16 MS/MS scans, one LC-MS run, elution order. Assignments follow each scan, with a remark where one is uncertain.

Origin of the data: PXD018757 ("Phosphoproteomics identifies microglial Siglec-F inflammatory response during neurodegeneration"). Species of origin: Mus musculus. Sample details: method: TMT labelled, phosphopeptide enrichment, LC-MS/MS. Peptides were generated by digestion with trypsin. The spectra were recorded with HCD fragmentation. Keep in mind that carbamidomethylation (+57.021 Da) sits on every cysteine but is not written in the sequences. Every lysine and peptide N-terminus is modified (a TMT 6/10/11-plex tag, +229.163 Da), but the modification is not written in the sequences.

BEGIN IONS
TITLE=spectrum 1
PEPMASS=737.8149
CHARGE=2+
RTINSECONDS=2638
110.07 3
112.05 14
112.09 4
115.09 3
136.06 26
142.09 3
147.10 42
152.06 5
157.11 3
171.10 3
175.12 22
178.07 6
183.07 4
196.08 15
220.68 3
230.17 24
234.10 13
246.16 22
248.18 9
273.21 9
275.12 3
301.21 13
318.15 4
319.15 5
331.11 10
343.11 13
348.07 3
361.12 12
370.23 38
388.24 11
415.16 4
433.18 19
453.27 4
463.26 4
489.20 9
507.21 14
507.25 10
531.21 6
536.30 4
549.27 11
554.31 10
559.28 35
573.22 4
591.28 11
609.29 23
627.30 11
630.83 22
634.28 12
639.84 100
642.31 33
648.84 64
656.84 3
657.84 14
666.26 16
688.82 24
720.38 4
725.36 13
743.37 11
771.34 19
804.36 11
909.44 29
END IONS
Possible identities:
1. AS(+79.97)PS(+79.97)PSPSEAR (prob. 55%)
2. AS(+79.97)PSPS(+79.97)PSEAR (prob. 40%)
Organism: Mus musculus | Neutral mass: 1473.615 Da
Fragment assignments (first sequence):
ion	m/z
imm R-NH3	112.09
y1-H2O	157.11
y1	175.12
tag ion	230.17
y2	246.16
a1	273.21
b1	301.21
b2-H3PO4	370.23
y5	559.28
b4-H3PO4	634.28
precursor-H3PO4++	688.82
y7-H2O	725.36
y7	743.37
y9-H3PO4	909.44

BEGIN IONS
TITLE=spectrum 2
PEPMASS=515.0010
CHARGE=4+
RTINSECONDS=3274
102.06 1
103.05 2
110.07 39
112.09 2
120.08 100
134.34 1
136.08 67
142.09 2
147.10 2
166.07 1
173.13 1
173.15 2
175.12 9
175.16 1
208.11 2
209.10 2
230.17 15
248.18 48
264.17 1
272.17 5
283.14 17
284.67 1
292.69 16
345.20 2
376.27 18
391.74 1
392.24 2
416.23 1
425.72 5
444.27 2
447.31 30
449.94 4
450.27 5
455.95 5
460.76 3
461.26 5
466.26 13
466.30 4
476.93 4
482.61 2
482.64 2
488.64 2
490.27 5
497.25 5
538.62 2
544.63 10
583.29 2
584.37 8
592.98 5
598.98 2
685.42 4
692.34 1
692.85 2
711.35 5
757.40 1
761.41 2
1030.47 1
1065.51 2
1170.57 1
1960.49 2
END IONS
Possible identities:
1. FY(+79.97)YSSGSSSPTHAK (prob. 30%)
2. FYY(+79.97)SSGSSSPTHAK (prob. 15%)
3. FYYSSGSSS(+79.97)PTHAK (prob. 15%)
4. FYYSSGS(+79.97)SSPTHAK (prob. 5%)
Neutral mass: 2055.975 Da
Fragment assignments (first sequence):
ion	m/z
imm H	110.07
imm F	120.08
imm Y	136.08
HA internal	209.10
tag ion	230.17
y3++	292.69
y1	376.27
y5++	391.74
y2	447.31
y3	584.37
y4	685.42

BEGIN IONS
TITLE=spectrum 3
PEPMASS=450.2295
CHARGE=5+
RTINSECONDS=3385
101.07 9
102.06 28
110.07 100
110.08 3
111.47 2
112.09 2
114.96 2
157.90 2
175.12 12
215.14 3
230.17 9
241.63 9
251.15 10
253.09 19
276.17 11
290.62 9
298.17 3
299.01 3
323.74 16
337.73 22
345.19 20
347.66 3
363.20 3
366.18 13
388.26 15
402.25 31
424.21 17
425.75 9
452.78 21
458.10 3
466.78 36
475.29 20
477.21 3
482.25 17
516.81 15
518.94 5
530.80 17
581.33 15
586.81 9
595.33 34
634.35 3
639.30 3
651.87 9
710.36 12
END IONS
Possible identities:
1. SKEEQELHDIHS(+79.97)TR (prob. 95%)
Molecular formula: C86[13C]8H154N25[15N]2O34P | Organism: Mus musculus | Neutral mass: 2246.111 Da
Fragment assignments:
ion	m/z
imm Q	101.07
imm E	102.06
imm H	110.07
imm R-NH3	112.09
y1	175.12
tag ion	230.17
y4-H3PO4++	241.63
LH internal	251.15
HD internal	253.09
y2	276.17
y4++	290.62
y5-H3PO4++	298.17
b2++	337.73
y3-H3PO4	345.19
LHD internal	366.18
b3++	402.25
y7-H3PO4++	424.21
b4++	466.78
y4-H3PO4	482.25
b9+++	518.94
b5++	530.80
b6-NH3++	586.81
b6++	595.33
b7++	651.87
y6-H3PO4	710.36

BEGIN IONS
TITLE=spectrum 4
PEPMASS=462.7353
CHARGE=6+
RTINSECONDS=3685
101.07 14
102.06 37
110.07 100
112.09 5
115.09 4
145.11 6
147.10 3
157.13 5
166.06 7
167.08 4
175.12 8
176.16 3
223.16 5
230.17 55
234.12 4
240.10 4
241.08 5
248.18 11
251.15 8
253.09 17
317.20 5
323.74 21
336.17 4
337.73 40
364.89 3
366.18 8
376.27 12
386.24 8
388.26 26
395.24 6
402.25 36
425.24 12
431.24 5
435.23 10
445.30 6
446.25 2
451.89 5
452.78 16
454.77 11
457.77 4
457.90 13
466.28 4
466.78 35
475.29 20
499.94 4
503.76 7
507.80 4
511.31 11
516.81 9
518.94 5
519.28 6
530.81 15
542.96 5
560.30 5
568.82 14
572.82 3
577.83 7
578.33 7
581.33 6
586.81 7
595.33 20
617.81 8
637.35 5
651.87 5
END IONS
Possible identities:
1. SKEEQELHDIHS(+79.97)TRS(+79.97)K (prob. 55%)
2. SKEEQELHDIHST(+79.97)RS(+79.97)K (prob. 30%)
3. SKEEQELHDIHS(+79.97)T(+79.97)RSK (prob. 10%)
Organism: Mus musculus | Neutral mass: 2770.368 Da
Fragment assignments (first sequence):
ion	m/z
imm Q	101.07
imm E	102.06
imm H	110.07
imm R-NH3	112.09
y2-H3PO4++	223.16
tag ion	230.17
LH internal	251.15
HD internal	253.09
b1	317.20
b2++	337.73
LHD internal	366.18
y1	376.27
b3++	402.25
y5-H3PO4++	435.23
y2-H3PO4	445.30
b4-H2O++	457.77
b4++	466.78
y6-H3PO4++	503.76
b9+++	518.94
b9+++ M+1	519.28
b5++	530.81
y7-H3PO4++	560.30
b6-NH3++	586.81
b6++	595.33
y8-H3PO4++	617.81
b7++	651.87

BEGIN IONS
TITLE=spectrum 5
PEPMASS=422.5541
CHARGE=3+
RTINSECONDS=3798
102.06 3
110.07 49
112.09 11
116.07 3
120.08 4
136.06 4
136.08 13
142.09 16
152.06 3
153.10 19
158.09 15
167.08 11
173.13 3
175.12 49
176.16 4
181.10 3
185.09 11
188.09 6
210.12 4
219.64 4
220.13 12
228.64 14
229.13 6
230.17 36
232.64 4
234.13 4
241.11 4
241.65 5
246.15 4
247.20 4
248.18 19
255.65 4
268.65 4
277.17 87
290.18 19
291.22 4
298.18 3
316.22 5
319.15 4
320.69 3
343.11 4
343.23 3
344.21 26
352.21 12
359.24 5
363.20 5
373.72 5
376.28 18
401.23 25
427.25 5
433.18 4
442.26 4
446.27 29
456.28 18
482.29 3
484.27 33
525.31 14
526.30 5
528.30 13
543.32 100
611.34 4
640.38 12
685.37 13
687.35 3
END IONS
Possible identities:
1. NTT(+79.97)PPSLAR (prob. 65%)
2. NT(+79.97)TPPSLAR (prob. 30%)
Organism: Mus musculus | Neutral mass: 1264.640 Da
Fragment assignments (first sequence):
ion	m/z
imm R-NH3	112.09
y1-NH3	158.09
y1	175.12
y2-NH3	229.13
tag ion	230.17
y2	246.15
PSL internal	298.18
a1	316.22
y6++	320.69
b1	344.21
y3	359.24
b2-H2O	427.25
y4	446.27
y5-H2O	525.31
y5-NH3	526.30
b3-H3PO4	528.30
y5	543.32
y6	640.38

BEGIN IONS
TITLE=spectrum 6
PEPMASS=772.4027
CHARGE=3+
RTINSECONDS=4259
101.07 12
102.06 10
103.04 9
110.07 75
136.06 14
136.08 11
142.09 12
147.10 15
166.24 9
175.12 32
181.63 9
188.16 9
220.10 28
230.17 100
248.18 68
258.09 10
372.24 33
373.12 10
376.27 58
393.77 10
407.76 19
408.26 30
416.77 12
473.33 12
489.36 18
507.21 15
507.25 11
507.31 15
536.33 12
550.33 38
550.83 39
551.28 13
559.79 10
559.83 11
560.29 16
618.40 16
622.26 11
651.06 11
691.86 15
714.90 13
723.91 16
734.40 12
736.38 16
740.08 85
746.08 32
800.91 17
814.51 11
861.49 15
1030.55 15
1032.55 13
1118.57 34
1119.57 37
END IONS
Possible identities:
1. SKS(+79.97)APTSPCDQELK (prob. 50%)
2. S(+79.97)KSAPTSPCDQELK (prob. 40%)
3. SKSAPTS(+79.97)PCDQELK (prob. 10%)
Organism: Mus musculus | Neutral mass: 2314.186 Da
Fragment assignments (first sequence):
ion	m/z
imm Q	101.07
imm E	102.06
tag ion	230.17
b3-H3PO4++	372.24
PCD internal	373.12
y1	376.27
b4-H3PO4++	407.76
y2	489.36
b7-H3PO4++	550.33
b7-H3PO4++ M+1	550.83
y7-NH3++	551.28
y7++	559.79
y3	618.40
b10-H3PO4++	736.38
b4-H3PO4	814.51
y5	861.49
y7	1118.57
y7 M+1	1119.57

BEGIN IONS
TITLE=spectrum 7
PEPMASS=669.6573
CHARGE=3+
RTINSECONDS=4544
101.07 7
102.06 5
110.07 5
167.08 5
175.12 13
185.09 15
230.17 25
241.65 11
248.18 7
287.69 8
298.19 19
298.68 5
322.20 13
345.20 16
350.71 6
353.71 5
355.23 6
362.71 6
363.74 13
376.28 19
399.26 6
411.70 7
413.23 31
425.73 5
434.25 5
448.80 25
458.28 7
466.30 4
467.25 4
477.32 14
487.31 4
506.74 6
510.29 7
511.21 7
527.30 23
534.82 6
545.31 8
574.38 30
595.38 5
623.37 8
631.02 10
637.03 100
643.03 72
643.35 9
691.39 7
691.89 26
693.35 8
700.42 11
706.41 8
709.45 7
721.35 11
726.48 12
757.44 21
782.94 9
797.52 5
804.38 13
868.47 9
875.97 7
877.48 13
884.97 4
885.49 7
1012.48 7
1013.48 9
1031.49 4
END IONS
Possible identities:
1. GGS(+79.97)PLTTTQGGS(+79.97)PTK (prob. 99%)
Molecular formula: C73[13C]8H139N19[15N]2O33P2 | Organism: Mus musculus | Neutral mass: 2005.950 Da
Fragment assignments:
ion	m/z
imm Q	101.07
tag ion	230.17
y3++	287.69
y4-H3PO4++	322.20
y5-H3PO4++	350.71
y1	376.28
b3-H3PO4	413.23
y2	477.32
b4-H3PO4	510.29
b3	511.21
y3	574.38
b5-H3PO4	623.37
a5	693.35
y5-H3PO4	700.42
b5	721.35
y6-H3PO4	757.44
b6-H2O	804.38

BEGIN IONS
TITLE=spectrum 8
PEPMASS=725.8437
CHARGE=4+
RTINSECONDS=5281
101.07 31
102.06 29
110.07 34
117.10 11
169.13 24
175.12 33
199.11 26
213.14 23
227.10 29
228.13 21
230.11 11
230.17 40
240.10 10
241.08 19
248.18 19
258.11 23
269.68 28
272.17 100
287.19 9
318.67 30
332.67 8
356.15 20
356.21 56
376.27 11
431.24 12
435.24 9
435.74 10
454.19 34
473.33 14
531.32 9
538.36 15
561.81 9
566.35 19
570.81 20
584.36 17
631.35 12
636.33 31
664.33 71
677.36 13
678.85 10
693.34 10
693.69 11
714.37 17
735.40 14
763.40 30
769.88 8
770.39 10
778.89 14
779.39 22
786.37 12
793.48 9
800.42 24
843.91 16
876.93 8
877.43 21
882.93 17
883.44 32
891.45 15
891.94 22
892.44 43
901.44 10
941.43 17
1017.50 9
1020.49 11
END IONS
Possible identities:
1. GS(+79.97)PIVQEPEEASEPKEESS(+79.97)PR (prob. 80%)
2. GS(+79.97)PIVQEPEEASEPKEES(+79.97)SPR (prob. 20%)
Organism: Mus musculus | Neutral mass: 2899.346 Da
Fragment assignments (first sequence):
ion	m/z
imm Q	101.07
imm E	102.06
y1	175.12
tag ion	230.17
y2	272.17
b1	287.19
EPE internal	356.15
b2-H3PO4	356.21
b2	454.19
b4-H3PO4	566.35
y8-H3PO4++	570.81
EPK internal	584.36
a4	636.33
b4	664.33
y10-H3PO4++	678.85
y11-H3PO4++	714.37
a5	735.40
b5	763.40
y12-H3PO4++	778.89
y12-H3PO4++ M+1	779.39
b6-H3PO4	793.48
b6	891.45
y14-H3PO4++	891.94
y14-H3PO4++ M+1	892.44
b7	1020.49

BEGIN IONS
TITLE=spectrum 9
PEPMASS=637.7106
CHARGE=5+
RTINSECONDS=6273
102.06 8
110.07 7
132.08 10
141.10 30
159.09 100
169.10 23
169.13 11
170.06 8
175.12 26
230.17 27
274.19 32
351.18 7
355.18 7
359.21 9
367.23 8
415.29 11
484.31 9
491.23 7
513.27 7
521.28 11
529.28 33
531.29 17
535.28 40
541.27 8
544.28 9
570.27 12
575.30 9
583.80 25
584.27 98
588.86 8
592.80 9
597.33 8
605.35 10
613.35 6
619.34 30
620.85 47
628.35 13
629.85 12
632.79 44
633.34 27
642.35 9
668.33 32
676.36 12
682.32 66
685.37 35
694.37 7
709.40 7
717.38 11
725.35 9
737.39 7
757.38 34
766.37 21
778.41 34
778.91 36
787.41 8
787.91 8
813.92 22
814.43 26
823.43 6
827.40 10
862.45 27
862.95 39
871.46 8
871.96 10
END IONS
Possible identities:
1. ETS(+79.97)PTRGEPVPAWEGKS(+79.97)PEQEVR (prob. 75%)
2. ET(+79.97)SPTRGEPVPAWEGKS(+79.97)PEQEVR (prob. 20%)
Organism: Mus musculus | Neutral mass: 3183.517 Da
Fragment assignments (first sequence):
ion	m/z
imm E	102.06
PA-CO internal	141.10
imm W	159.09
PA internal	169.10
y1	175.12
tag ion	230.17
y2	274.19
PAW internal	355.18
b1	359.21
GK internal	415.29
b6++	491.23
b3-H3PO4	529.28
y4	531.29
b8-H3PO4++	535.28
PTRGE internal	541.27
b9-H3PO4++	583.80
b8++	584.27
y9-H3PO4++	620.85
b9++	632.79
b10-H3PO4++	633.34
b10++	682.32
y10-H3PO4++	685.37
b12-H3PO4++	717.38
y10-H2O++	725.35
y6	757.38
b12++	766.37
y11-H3PO4++	778.41
y11-H3PO4++ M+1	778.91
y12-H3PO4++	813.92
y12-H3PO4++ M+1	814.43
y11++	827.40
y13-H3PO4++	862.45
y13-H3PO4++ M+1	862.95

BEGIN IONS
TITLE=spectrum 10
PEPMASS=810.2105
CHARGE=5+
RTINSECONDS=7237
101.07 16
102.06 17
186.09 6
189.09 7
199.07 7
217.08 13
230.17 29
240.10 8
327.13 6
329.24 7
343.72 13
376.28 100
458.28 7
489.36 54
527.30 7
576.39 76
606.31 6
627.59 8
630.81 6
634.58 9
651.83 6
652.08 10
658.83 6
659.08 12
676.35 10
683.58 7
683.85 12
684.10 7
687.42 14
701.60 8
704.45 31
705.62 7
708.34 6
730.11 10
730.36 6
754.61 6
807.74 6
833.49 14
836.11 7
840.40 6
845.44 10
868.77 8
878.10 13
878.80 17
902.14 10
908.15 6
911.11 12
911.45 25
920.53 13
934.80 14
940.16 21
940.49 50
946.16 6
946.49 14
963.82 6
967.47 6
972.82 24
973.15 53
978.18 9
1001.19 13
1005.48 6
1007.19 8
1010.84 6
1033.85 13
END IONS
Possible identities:
1. VES(+79.97)EES(+79.97)GDEEGKKHGGGGIVANLSEQSLK (prob. 90%)
Molecular formula: C154[13C]16H282N40[15N]4O64P2 | Organism: Mus musculus | Neutral mass: 4046.016 Da
Fragment assignments:
ion	m/z
imm Q	101.07
imm E	102.06
tag ion	230.17
b1	329.24
y4-H2O++	343.72
y1	376.28
b2	458.28
y2	489.36
b3-H3PO4	527.30
y3	576.39
y4-NH3	687.42
y4	704.45
y5	833.49
y6	920.53
b22+++	1005.48

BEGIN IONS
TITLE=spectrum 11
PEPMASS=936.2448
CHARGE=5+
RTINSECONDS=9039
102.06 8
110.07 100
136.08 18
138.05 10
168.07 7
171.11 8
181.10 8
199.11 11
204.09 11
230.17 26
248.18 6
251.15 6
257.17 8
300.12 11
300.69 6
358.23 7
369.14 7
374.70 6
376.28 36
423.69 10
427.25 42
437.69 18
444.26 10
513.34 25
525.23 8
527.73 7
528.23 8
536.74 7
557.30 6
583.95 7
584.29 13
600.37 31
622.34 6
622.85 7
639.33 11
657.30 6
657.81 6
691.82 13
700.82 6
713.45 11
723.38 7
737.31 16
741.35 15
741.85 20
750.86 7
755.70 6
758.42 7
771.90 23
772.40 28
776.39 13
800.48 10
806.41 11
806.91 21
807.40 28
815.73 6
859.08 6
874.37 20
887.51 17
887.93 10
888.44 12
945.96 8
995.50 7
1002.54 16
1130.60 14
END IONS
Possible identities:
1. QS(+79.97)PDHPTLGASVLHITENGPTEVDYS(+79.97)PSDIQDSSLSHK (prob. 50%)
2. QS(+79.97)PDHPTLGAS(+79.97)VLHITENGPTEVDYSPSDIQDSSLSHK (prob. 25%)
3. QS(+79.97)PDHPT(+79.97)LGASVLHITENGPTEVDYSPSDIQDSSLSHK (prob. 20%)
Organism: Mus musculus | Neutral mass: 4676.188 Da
Fragment assignments (first sequence):
ion	m/z
imm E	102.06
imm H	110.07
imm Y	136.08
LG internal	171.11
PT-H2O internal	181.10
PT internal	199.11
tag ion	230.17
LH internal	251.15
y2++	257.17
PSD internal	300.12
y3++	300.69
b1	358.23
y1	376.28
b2-H3PO4	427.25
b5++	437.69
y6++	444.26
y2	513.34
b2	525.23
b7-H2O++	527.73
b7-H2O++ M+1	528.23
b7++	536.74
y8-NH3++	557.30
b14+++	583.95
b14+++ M+1	584.29
y3	600.37
y9++	622.34
y9++ M+1	622.85
b4-H3PO4	639.33
b11-H2O++	691.82
b11++	700.82
y4	713.45
y11++	723.38
b4	737.31
b12-H2O++	741.35
b12-H2O++ M+1	741.85
y12++	771.90
y12++ M+1	772.40
b5-H3PO4	776.39
y5	800.48
y13-H3PO4++	806.41
b13++	806.91
b13++ M+1	807.40
b5	874.37
y6	887.51
y7	1002.54
y8	1130.60

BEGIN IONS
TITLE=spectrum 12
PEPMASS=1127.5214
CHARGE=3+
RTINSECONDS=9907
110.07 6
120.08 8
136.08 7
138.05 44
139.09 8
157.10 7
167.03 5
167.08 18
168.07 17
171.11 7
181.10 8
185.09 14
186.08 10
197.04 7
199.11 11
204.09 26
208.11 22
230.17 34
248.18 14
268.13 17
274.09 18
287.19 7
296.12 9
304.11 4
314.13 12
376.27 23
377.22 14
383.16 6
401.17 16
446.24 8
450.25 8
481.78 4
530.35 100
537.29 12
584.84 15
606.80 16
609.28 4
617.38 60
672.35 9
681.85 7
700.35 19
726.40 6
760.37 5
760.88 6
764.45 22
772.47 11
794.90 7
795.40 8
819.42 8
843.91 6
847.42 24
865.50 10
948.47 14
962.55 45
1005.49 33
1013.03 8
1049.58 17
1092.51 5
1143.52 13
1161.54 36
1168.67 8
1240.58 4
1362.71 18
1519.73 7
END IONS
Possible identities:
1. GYSYFTGSS(+79.97)PPLS(+79.97)PSTPSESPTFSPGK (prob. 55%)
2. GYSYFTGSS(+79.97)PPLSPST(+79.97)PSESPTFSPGK (prob. 20%)
3. GYSYFTGSS(+79.97)PPLSPS(+79.97)TPSESPTFSPGK (prob. 10%)
4. GYSYFTGSSPPLS(+79.97)PST(+79.97)PSESPTFSPGK (prob. 5%)
Organism: Mus musculus | Neutral mass: 3379.542 Da
Fragment assignments (first sequence):
ion	m/z
imm F	120.08
imm Y	136.08
PS-CO internal	157.10
PS-H2O internal	167.08
TP-CO internal	171.11
TP-H2O internal	181.10
PS internal	185.09
TP internal	199.11
tag ion	230.17
b1	287.19
PSE-H2O internal	296.12
SES internal	304.11
PSE internal	314.13
y1	376.27
PSES internal	401.17
b2	450.25
y7++	481.78
y3	530.35
b3	537.29
y4	617.38
a4	672.35
y11++	681.85
b4	700.35
y5	764.45
a5	819.42
b5	847.42
y6	865.50
b6	948.47
y7	962.55
b7	1005.49
y8	1049.58
b9-H3PO4	1161.54
y11	1362.71

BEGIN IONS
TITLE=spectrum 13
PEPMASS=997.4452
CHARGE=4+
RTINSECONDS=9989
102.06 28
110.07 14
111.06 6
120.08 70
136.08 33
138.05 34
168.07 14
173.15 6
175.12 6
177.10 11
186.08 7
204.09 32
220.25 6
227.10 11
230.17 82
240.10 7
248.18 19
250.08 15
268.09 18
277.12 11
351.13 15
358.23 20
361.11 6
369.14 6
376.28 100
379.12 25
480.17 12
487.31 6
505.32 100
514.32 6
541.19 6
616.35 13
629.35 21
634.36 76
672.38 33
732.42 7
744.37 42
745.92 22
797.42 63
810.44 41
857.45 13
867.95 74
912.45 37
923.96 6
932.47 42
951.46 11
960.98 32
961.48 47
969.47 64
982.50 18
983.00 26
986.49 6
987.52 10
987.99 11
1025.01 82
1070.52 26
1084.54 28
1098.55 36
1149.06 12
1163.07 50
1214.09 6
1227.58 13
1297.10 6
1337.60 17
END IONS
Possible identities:
1. QGVDDIEKFEDEGAGFEES(+79.97)S(+79.97)ETGDYEEK (prob. 95%)
Molecular formula: C156[13C]12H253N34[15N]3O70P2 | Organism: Mus musculus | Neutral mass: 3985.752 Da
Fragment assignments:
ion	m/z
imm E	102.06
imm F	120.08
imm Y	136.08
tag ion	230.17
FE internal	277.12
b1	358.23
y1	376.28
y2-H2O	487.31
y2	505.32
b3	514.32
y3-H2O	616.35
b4	629.35
y3	634.36
b8++	672.38
b5	744.37
b9++	745.92
y4	797.42
b10++	810.44
b6	857.45
b11++	867.95
y5	912.45
b12-NH3++	923.96
b12++	932.47
y6-H2O	951.46
b13++	960.98
b13++ M+1	961.48
y6	969.47
b7	986.49
b14-NH3++	987.99
b15++	1025.01
y7	1070.52
b16++	1098.55
b17++	1163.07
b18++	1227.58

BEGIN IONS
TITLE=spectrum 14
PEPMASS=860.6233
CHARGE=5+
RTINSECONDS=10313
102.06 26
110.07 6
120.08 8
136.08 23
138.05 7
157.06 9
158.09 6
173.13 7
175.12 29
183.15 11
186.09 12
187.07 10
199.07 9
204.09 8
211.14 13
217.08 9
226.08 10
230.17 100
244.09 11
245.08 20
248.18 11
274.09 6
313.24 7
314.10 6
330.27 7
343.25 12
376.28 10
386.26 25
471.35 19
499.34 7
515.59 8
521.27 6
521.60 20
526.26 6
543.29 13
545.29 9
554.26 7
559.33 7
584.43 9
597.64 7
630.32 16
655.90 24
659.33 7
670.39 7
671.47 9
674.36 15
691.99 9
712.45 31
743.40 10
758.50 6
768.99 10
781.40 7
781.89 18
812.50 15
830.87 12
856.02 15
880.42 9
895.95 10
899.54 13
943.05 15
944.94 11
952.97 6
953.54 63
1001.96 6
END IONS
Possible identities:
1. ISENY(+79.97)S(+79.97)DKSDVENADESSSSILKPLISPAAER (prob. 30%)
2. ISENY(+79.97)SDKS(+79.97)DVENADESSSSILKPLISPAAER (prob. 25%)
3. ISENYS(+79.97)DKS(+79.97)DVENADESSSSILKPLISPAAER (prob. 20%)
Neutral mass: 4298.080 Da
Fragment assignments (first sequence):
ion	m/z
imm E	102.06
imm Y	136.08
y1-NH3	158.09
y1	175.12
tag ion	230.17
b1	343.25
y5-NH3	526.26
y5	543.29
b3	559.33
ILK internal	584.43
y6	630.32
y10++	655.90
SILK internal	671.47
y11++	712.45
y7	743.40
y12++	768.99
y13++	812.50
y14++	856.02
y15++	899.54
y16++	943.05
y9	953.54

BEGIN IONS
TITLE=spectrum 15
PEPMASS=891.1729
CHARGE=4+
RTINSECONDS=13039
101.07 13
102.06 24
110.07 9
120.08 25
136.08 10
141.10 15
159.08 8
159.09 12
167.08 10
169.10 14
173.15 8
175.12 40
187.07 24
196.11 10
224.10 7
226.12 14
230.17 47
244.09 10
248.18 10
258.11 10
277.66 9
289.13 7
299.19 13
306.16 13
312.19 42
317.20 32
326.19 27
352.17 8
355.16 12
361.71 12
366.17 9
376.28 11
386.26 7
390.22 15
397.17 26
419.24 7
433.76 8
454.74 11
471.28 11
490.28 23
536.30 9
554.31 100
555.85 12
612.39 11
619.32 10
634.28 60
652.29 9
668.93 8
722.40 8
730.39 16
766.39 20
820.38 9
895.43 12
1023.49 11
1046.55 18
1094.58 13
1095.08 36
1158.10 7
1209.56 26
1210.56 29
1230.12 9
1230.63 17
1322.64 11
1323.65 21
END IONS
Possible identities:
1. S(+79.97)PGTPAGEGSGS(+79.97)PPKWQIGEQEFEALMR (prob. 60%)
2. SPGT(+79.97)PAGEGSGS(+79.97)PPKWQIGEQEFEALMR (prob. 20%)
3. S(+79.97)PGTPAGEGS(+79.97)GSPPKWQIGEQEFEALMR (prob. 10%)
4. SPGT(+79.97)PAGEGS(+79.97)GSPPKWQIGEQEFEALMR (prob. 5%)
Organism: Mus musculus | Neutral mass: 3560.662 Da
Fragment assignments (first sequence):
ion	m/z
imm Q	101.07
imm E	102.06
imm F	120.08
PA-CO internal	141.10
GT internal	159.08
imm W	159.09
PA internal	169.10
y1	175.12
GE internal	187.07
PAG internal	226.12
tag ion	230.17
GEG internal	244.09
EQ internal	258.11
y2-NH3	289.13
y2	306.16
PAGE internal	355.16
b1	397.17
y3	419.24
y4	490.28
b4-H3PO4	554.31
y5	619.32
b4-H2O	634.28
b4	652.29
b6-H3PO4	722.40
y6	766.39
b6	820.38
y7	895.43
y8	1023.49
y16++	1094.58
y10	1209.56
y10 M+1	1210.56
y11	1322.64

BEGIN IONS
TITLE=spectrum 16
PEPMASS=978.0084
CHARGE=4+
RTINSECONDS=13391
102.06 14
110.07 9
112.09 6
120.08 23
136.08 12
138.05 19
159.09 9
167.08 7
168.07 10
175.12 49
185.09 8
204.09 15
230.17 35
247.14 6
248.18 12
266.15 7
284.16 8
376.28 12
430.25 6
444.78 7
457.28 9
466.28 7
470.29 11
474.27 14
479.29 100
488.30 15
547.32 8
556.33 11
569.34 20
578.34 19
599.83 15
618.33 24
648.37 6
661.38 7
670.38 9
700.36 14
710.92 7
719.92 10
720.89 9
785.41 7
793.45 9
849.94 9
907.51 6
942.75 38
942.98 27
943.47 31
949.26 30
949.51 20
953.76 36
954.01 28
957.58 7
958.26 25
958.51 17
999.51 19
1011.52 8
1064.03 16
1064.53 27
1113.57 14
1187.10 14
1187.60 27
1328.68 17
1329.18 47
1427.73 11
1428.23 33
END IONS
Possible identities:
1. AEKTS(+79.97)PTPSVFVELGEEELEAVTARPEAVER (prob. 80%)
2. AEKTSPT(+79.97)PSVFVELGEEELEAVTARPEAVER (prob. 15%)
Organism: Mus musculus | Neutral mass: 3908.004 Da
Fragment assignments (first sequence):
ion	m/z
imm E	102.06
imm R-NH3	112.09
imm F	120.08
PS-H2O internal	167.08
y1	175.12
PS internal	185.09
tag ion	230.17
VF internal	247.14
PSV-H2O internal	266.15
PSV internal	284.16
b2	430.25
b4++	444.78
y4	474.27
b5-H3PO4++	479.29
b7-H3PO4++	578.34
y11++	599.83
b7-H2O++	618.33
b9-H3PO4++	670.38
y6	700.36
b10-H3PO4++	719.92
y13++	720.89
y14++	785.41
b11-H3PO4++	793.45
y15++	849.94
b13-H3PO4++	907.51
b5-H3PO4	957.58
y18++	999.51
y9-NH3	1011.52
y19++	1064.03
y19++ M+1	1064.53
y20++	1113.57
y21++	1187.10
y21++ M+1	1187.60
y24++	1328.68
y24++ M+1	1329.18
y26++	1427.73
y26++ M+1	1428.23